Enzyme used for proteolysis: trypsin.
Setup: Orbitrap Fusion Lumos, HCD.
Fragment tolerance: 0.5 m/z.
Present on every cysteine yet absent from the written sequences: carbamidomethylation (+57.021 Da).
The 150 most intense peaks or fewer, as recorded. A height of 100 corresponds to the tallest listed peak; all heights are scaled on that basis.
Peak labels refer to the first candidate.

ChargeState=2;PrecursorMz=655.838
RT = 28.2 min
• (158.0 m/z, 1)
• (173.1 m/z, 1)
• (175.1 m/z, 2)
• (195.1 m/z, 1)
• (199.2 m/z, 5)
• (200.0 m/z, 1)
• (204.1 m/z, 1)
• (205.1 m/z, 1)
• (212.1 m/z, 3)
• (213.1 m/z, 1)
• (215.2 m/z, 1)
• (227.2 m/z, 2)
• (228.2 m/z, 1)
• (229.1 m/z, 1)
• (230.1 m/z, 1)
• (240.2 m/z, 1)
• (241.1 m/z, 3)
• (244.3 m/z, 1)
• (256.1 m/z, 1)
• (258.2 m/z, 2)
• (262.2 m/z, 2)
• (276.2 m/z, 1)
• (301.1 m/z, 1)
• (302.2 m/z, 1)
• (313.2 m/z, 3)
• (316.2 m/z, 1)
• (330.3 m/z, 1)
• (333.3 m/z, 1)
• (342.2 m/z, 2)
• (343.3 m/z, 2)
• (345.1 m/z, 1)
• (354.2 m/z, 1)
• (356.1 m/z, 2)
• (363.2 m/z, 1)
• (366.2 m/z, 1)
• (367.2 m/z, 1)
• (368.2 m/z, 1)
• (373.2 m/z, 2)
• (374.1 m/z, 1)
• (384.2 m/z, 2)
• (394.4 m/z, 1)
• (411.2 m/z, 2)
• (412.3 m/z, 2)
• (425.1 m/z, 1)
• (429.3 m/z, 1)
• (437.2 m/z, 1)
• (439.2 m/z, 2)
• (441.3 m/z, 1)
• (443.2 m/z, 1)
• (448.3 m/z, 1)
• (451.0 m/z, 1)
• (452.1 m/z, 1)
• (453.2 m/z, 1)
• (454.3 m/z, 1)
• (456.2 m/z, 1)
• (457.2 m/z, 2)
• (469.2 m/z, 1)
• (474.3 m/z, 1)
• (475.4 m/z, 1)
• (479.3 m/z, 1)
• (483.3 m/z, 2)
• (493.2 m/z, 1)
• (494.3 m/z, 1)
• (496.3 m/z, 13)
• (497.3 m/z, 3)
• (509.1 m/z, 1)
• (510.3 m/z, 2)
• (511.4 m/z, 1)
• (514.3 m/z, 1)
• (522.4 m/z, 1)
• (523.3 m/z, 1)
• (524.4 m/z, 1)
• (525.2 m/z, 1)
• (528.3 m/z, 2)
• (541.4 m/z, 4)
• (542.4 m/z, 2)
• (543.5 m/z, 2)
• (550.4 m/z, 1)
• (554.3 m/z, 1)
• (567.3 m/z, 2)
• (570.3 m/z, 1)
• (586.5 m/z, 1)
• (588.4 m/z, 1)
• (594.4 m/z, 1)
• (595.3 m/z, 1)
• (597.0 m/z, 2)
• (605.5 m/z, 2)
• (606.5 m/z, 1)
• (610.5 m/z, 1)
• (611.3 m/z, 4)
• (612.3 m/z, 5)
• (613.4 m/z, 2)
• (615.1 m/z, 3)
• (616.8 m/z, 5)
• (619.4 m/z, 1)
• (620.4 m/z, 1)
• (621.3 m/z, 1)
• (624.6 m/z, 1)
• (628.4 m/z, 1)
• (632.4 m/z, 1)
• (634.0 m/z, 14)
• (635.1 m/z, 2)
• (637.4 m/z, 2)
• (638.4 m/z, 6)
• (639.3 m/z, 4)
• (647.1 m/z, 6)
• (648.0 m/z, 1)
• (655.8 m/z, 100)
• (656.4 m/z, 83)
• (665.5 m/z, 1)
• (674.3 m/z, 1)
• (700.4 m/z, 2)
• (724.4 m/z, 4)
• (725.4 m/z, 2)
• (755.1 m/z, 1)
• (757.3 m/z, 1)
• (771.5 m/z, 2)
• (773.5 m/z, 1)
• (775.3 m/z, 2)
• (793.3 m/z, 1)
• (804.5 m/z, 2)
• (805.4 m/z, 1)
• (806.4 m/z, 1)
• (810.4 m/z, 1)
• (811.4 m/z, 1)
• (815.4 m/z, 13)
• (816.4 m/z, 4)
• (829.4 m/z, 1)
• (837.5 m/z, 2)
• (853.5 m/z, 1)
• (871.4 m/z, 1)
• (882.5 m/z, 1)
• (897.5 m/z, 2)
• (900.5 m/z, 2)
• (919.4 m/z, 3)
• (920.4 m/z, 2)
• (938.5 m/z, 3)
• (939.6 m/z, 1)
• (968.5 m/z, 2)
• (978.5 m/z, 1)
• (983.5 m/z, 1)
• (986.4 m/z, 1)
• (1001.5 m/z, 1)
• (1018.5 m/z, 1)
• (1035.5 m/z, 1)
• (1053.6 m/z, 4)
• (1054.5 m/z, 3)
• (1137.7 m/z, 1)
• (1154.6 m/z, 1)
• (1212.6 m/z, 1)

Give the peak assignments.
{"175.1": "y1 +R", "333.3": "y3 +TG", "496.3": "y4 +Y", "611.3": "y5 +D", "724.4": "y6 +I", "837.5": "y7 +I", "938.5": "y8 +T", "1053.6": "y9 +D", "605.5": "y10++ +R", "258.2": "b2 +TR", "373.2": "b3 +D", "474.3": "b4 +T", "700.4": "b6 +II", "815.4": "b7 +D", "978.5": "b8 +Y", "215.2": "y2-NH3", "316.2": "y3-NH3", "479.3": "y4-NH3", "594.4": "y5-NH3", "240.2": "b2-H2O", "241.1": "b2-NH3", "356.1": "b3-NH3", "456.2": "b4-H2O", "457.2": "b4-NH3", "570.3": "b5-NH3", "230.1": "a2", "345.1": "a3", "647.1": "p-H2O++", "497.3": "y4 iso1", "725.4": "y6 iso1", "816.4": "b7 iso1", "939.6": "y8 iso1", "1054.5": "y9 iso1"}

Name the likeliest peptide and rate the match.
TRDTIIDYTGR (99%)

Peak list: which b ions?
b2, b3, b4, b6, b7 and b8.

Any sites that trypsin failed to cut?
1 (after R2).

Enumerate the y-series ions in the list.
y1, y3, y4, y5, y6, y7, y8, y9 and y10.